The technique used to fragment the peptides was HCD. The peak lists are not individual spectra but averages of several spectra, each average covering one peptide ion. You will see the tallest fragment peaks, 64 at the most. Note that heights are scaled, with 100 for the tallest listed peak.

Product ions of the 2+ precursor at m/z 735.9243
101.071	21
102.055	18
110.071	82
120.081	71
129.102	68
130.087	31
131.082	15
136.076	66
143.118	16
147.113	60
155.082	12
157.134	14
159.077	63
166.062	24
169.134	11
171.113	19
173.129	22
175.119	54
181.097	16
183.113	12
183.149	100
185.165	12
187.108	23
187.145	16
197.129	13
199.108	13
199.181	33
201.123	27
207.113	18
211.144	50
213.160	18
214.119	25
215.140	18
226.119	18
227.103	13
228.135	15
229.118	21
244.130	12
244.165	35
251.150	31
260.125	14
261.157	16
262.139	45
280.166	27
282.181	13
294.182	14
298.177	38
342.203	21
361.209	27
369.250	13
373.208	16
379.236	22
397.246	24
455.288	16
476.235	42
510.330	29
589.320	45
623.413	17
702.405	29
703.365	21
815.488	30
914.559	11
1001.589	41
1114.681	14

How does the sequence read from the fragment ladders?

Taking the precursor at m/z 735.9243 with its charge of 2+, we get a neutral mass of 1469.834 Da.

y ions: C-terminus first, starting mass water plus a proton (19.018):
y1 147.113: +128.095 = K
y2 262.139: +115.026 = D
y3 361.209: +99.070 = V
y4 476.235: +115.026 = D
y5 589.320: +113.085 = L/I
y6 702.405: +113.085 = L/I
y7 815.488: +113.083 = L/I
y8 914.559: +99.071 = V
y9 1001.589: +87.030 = S
y10 1114.681: +113.092 = L/I
The whole peptide (MH+) lies 356.16 above the last y ion, matching an unresolved gap

b ladder, starting at 1.007 for a proton, read from the N-terminus:
b2 159.077: +158.070 = perhaps A + S, or G + T (order unknown)
b3 260.125: +101.048 = T

Joining the ladders at b 260.125 and y 1114.681: 97.04 = P

Reading, N- to C-terminus: <gap 158.070>TPLSVLLLDVDK (unresolved stretches are given as masses). I and L are not distinguished.

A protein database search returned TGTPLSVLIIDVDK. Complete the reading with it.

Gap 158.070 -> TG (158.069)
Whole peptide: calculated 1469.834 Da, measured 1469.834.

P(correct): 99%
Annotation: 129.102 = y1-H2O+ | 130.087 = y1-NH3+ | 131.082 = a2+ | 147.113 = y1+ | 159.077 = b2+ | 244.130 = y2-H2O+ | 260.125 = b3+ | 262.139 = y2+ | 280.166 = int PLS-H2O | 298.177 = int PLS | 342.203 = int IID | 361.209 = y3+ | 397.246 = int PLSV | 455.288 = int LIID | 476.235 = y4+ | 510.330 = int PLSVL | 589.320 = y5+ | 623.413 = int PLSVLI | 702.405 = y6+ | 815.488 = y7+ | 914.559 = y8+ | 1001.589 = y9+ | 1114.681 = y10+